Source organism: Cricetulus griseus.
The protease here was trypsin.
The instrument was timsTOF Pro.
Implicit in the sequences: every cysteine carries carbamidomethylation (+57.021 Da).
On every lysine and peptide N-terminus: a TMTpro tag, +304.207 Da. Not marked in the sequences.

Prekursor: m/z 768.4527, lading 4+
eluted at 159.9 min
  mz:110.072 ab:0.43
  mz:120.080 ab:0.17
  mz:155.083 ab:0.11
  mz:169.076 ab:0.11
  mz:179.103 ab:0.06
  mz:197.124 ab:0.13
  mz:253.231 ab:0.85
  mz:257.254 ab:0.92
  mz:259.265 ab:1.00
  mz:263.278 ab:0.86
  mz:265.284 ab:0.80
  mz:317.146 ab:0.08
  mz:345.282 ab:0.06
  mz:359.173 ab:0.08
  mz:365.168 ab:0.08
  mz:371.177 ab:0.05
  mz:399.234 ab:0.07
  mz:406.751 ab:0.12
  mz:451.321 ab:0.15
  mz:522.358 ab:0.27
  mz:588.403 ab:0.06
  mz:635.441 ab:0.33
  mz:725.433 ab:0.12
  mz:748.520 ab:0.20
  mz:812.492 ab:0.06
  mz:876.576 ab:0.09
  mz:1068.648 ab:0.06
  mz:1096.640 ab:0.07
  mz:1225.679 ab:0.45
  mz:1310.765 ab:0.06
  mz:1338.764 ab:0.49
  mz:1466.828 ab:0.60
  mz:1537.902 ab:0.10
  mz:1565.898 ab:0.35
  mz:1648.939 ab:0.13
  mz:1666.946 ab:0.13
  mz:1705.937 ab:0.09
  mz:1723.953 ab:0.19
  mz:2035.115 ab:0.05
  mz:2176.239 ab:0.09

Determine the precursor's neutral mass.
A neutral mass of 3069.782 Da follows from (m/z − 1.00728) × 4.

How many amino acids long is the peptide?
Residue count: 23.

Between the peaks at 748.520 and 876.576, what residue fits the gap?
The step is 128.056; glutamine (Q) has residue mass 128.059 and matches it.

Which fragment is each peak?
* 110.072 = imm(H)
* 120.080 = imm(F)
* 155.083 = int(GP)
* 359.173 = int(PFN)
* 406.751 = b5^2
* 451.321 = y1
* 522.358 = y2
* 588.403 = b3
* 635.441 = y3
* 748.520 = y4
* 812.492 = b5
* 876.576 = y5
* 1068.648 = a8
* 1096.640 = b8
* 1225.679 = b9
* 1310.765 = a10
* 1338.764 = b10
* 1466.828 = b11
* 1537.902 = a12
* 1565.898 = b12
* 1648.939 = b13-H2O
* 1666.946 = b13
* 1705.937 = b14-H2O
* 1723.953 = b14

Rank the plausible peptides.
AIVHSVGQELQVTGPFNLQLIAK [99%]

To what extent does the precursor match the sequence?
Since the calculated m/z is 768.4532, the error works out to -0.6 ppm.

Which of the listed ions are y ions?
y1, y2, y3, y4 and y5.

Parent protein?
Multifunctional protein CAD (Cad, A0A9J7GDP4), residues 1184 to 1206; the same sequence is also encoded elsewhere (other genes: 1).

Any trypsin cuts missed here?
No.